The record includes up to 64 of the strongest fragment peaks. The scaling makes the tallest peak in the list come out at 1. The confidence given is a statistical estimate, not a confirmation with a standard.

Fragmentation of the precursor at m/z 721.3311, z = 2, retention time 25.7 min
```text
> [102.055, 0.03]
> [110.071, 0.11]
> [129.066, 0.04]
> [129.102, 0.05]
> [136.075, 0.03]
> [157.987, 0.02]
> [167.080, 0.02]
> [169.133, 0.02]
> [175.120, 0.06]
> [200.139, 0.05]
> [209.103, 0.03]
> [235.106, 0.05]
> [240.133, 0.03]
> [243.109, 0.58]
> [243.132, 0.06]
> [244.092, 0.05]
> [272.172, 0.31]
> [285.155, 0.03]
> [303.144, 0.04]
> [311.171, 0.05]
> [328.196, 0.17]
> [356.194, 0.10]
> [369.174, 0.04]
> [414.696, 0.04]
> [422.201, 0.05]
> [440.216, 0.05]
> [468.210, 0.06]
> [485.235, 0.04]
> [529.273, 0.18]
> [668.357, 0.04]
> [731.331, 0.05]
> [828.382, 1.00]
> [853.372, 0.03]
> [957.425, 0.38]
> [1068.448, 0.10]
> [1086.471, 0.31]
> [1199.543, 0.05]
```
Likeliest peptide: AGNLEEPSDQEPR [high]
Chemical formula: C58H92N18O25
Theoretical neutral mass: 1440.6481 Da
Matched intensity: 81%
Bonds covered: 9 of 12
Protein: UBX domain-containing protein 10 (UBXN10, Q96LJ8)
Residues: 186-198
Organism: Homo sapiens
Observed mass: 1440.648 Da
Assigned peaks:
```text
> [102.055, 0.03] <imm(E)>
> [110.071, 0.11] <unassigned>
> [129.066, 0.04] <b2>
> [129.102, 0.05] <unassigned>
> [136.075, 0.03] <unassigned>
> [157.987, 0.02] <unassigned>
> [167.080, 0.02] <unassigned>
> [169.133, 0.02] <unassigned>
> [175.120, 0.06] <y1>
> [200.139, 0.05] <unassigned>
> [209.103, 0.03] <unassigned>
> [235.106, 0.05] <unassigned>
> [240.133, 0.03] <unassigned>
> [243.109, 0.58] <b3>
> [243.132, 0.06] <int. LE>
> [244.092, 0.05] <int. DQ>
> [272.172, 0.31] <y2>
> [285.155, 0.03] <int. GNL>
> [303.144, 0.04] <unassigned>
> [311.171, 0.05] <unassigned>
> [328.196, 0.17] <a4>
> [356.194, 0.10] <b4>
> [369.174, 0.04] <unassigned>
> [414.696, 0.04] <y7(2+)>
> [422.201, 0.05] <unassigned>
> [440.216, 0.05] <unassigned>
> [468.210, 0.06] <b5-17>
> [485.235, 0.04] <b5>
> [529.273, 0.18] <y4>
> [668.357, 0.04] <unassigned>
> [731.331, 0.05] <y6>
> [828.382, 1.00] <y7>
> [853.372, 0.03] <unassigned>
> [957.425, 0.38] <y8>
> [1068.448, 0.10] <unassigned>
> [1086.471, 0.31] <y9>
> [1199.543, 0.05] <y10>
```

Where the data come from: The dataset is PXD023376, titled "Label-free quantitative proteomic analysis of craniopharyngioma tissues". Sample origin: Homo sapiens. Digestion enzyme: trypsin. Spectra were acquired by HCD fragmentation; the instrument was Q Exactive Plus.